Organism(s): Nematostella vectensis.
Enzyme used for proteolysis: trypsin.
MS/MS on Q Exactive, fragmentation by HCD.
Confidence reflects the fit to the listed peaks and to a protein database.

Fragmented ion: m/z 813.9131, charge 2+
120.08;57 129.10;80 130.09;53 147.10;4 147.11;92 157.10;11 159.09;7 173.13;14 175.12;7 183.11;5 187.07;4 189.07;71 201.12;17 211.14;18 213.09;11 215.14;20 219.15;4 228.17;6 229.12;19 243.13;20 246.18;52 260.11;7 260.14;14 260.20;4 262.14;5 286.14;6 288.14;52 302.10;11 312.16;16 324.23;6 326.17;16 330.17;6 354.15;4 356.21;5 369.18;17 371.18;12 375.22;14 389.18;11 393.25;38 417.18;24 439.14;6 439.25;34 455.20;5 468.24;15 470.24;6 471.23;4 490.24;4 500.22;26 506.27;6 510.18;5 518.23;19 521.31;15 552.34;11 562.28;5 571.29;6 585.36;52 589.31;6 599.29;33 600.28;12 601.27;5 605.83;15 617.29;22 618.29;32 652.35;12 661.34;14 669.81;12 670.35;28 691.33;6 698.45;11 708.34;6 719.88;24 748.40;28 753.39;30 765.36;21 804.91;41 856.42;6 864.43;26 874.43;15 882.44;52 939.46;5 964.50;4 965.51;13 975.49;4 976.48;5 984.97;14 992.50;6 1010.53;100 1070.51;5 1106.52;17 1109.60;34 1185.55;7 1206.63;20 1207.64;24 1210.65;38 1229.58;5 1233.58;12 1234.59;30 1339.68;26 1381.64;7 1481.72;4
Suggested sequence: MGVETVKETMQFVK
Assignment confidence: near certain
Mass error: -2.5 ppm; Intensity explained: 70%; Cleavages seen: 13 of 13; Species: Nematostella vectensis; Measured neutral mass: 1625.812 Da
Annotation:
120.08,imm(F)
129.10,y1-H2O
130.09,y1-NH3
147.11,y1
157.10,int. GV
173.13,int. TV-CO
183.11,int. TV-H2O
189.07,b2
201.12,int. TV
228.17,y2-H2O
229.12,int. VE
246.18,y2
260.11,int. MQ
260.14,a3
286.14,int. GVE
288.14,b3
312.16,int. VET-H2O
330.17,int. VET
389.18,a4
393.25,y3
417.18,b4
490.24,a5
500.22,b5-H2O
518.23,b5
521.31,y4
599.29,b6-H2O
605.83,y10++
617.29,b6
652.35,y5
661.34,y11-H2O++
670.35,y11++
691.33,b12++
719.88,y12++
748.40,y13++
753.39,y6
804.91,precursor-H2O++
856.42,b8-H2O
864.43,y7-H2O
874.43,b8
882.44,y7
975.49,b9
1010.53,y8
1106.52,b10
1109.60,y9
1210.65,y10
1234.59,b11
1339.68,y11
1381.64,b12